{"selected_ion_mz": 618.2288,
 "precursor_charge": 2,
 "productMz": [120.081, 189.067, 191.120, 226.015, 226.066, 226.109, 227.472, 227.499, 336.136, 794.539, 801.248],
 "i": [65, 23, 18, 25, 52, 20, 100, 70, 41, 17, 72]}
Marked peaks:
ion	m/z
y7	801.25
b2	189.07
b3	336.14
imm(F)	120.08
Rank 1: GMFVPSC[Methylthio]SGC[Methylthio]R, probability 90%
Formula: C48H78N14O14S5
Protein's organism: Homo sapiens
Order not fixed by the main ion series: G1-M2, P5-R11

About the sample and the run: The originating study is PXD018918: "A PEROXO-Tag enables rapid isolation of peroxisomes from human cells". Taxonomy: Homo sapiens. Sample conditions: strain: HEK293T; material: whole-cell lysate; extract: none (whole-cell digest); pool: Control-PEROXO and HA-PEROXO cells combined, high pH fractionated. The protease used was trypsin. For these measurements the instrument was Q Exactive HF-X.